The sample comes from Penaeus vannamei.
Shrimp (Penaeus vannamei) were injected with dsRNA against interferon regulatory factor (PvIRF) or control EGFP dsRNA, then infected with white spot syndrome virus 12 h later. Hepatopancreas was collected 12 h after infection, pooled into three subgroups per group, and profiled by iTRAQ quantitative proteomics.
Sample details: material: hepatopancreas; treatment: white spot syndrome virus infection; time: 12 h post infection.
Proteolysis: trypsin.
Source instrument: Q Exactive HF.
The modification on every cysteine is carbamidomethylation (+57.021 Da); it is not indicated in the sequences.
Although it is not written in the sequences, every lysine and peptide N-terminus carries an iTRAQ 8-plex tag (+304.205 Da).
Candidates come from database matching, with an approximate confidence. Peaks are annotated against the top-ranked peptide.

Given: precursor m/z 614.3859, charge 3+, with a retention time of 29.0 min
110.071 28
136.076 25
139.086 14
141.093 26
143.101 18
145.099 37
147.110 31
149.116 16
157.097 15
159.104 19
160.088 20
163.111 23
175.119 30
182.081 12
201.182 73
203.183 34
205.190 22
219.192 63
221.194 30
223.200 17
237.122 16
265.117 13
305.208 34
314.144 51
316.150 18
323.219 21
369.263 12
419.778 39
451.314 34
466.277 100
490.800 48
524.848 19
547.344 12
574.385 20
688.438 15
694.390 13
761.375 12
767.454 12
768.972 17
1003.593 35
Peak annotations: {"175.119": "y1 +R", "466.277": "y4 +PPP", "694.390": "y6 +VE", "1003.593": "y9 +PIV", "419.778": "b2 2+ +TK", "524.848": "b4 2+ +PI", "574.385": "b5 2+ +V", "688.438": "b7 2+ +VE"}
Hits:
  TKPIVVEPPPR [firm]
Modifications: only the fixed ones
Chemical formula: C71[13C]14H145N21[15N]2O21
Theoretical neutral mass: 1840.1396 Da
Bonds covered: 5 of 10
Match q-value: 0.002
From protein: Basement membrane-specific heparan sulfate proteoglycan core protein (C7M84_024880, A0A3R7MHL2)
Taxon: Penaeus vannamei
Neutral mass: 1840.136 Da
Specificity: one end was not made by the enzyme